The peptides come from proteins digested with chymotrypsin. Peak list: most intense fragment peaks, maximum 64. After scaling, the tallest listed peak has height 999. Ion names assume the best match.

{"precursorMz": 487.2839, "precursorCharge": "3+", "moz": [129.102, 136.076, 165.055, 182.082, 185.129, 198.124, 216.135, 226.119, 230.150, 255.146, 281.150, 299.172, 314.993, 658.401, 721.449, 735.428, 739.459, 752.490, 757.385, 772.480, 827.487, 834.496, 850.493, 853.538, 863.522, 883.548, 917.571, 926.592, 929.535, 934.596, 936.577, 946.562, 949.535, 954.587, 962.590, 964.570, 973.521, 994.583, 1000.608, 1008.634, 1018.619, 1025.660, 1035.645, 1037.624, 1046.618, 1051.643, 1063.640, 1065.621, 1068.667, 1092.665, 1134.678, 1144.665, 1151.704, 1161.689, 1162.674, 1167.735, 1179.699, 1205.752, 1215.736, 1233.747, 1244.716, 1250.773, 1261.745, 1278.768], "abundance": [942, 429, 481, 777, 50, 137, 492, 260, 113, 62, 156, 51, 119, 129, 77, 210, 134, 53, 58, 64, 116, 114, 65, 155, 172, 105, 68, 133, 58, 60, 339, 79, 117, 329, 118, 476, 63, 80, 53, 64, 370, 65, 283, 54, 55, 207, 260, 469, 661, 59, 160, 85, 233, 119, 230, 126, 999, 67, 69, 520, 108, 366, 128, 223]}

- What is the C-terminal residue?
  Tyrosine, i.e. Y.

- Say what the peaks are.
  imm. Y at 136.076 | y1 at 182.082 | b2-H2O at 198.124 | b2 at 216.135 | y2 at 281.150 | b3-H2O at 299.172 | b6 at 658.401 | b8 at 883.548 | a9 at 926.592 | b9-H2O at 936.577 | b9 at 954.587 | b10 at 1051.643 | a11 at 1151.704 | b11-H2O at 1161.689 | b11-NH3 at 1162.674 | b11 at 1179.699 | y11 at 1244.716 | a12 at 1250.773 | b12-NH3 at 1261.745 | b12 at 1278.768

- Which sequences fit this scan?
  #1 SKTKGRPKAPQVY: 0.99

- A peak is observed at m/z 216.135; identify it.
  Ion: b2. m/z: 216.135. Corresponds to the first 2 residues (SK), charge 1+.

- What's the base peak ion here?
  The identity of the m/z 1179.699 peak is b11: the first 11 residues (SKTKGRPKAPQ), charge 1+.

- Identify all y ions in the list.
  y1, y2 and y11.